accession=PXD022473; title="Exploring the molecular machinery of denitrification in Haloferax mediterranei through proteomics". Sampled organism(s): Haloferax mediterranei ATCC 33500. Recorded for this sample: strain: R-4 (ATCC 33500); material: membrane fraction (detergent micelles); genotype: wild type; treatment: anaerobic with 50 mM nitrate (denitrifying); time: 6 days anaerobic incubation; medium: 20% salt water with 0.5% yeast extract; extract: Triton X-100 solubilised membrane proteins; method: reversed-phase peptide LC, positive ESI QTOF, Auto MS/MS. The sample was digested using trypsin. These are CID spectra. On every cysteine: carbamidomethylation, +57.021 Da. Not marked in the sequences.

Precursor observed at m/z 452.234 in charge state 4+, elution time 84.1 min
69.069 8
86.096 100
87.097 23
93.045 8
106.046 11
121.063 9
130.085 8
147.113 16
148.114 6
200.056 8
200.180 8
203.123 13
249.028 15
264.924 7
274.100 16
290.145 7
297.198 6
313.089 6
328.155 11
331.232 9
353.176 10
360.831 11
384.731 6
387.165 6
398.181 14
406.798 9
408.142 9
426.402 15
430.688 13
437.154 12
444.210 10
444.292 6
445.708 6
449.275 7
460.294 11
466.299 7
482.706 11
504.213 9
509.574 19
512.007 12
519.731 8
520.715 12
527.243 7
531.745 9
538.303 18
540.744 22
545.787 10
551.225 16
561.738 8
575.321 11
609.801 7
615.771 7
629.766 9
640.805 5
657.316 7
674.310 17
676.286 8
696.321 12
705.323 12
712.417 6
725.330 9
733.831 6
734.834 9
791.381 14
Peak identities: y_1 +K = 147.113; y_3 +AL = 331.232; y_9^2 = 540.744; y_11^2 +SI = 640.805; y_12^2 +E = 705.323; y_13^2 +G = 733.831; y_1-NH3 = 130.085; y_9-H2O^2 = 531.745; y_12-H2O^2 = 696.321; y_13-NH3^2 = 725.330; GES internal = 274.100; imm(L/I) = 86.096
Top candidate: LLIGESIPLDEEQALK with a calcium ion in place of two protons (+37.947 Da) (unlocalised)
Est. probability: 0.40
Also possible: something unlisted (0.60)
Measured neutral mass: 1804.907 Da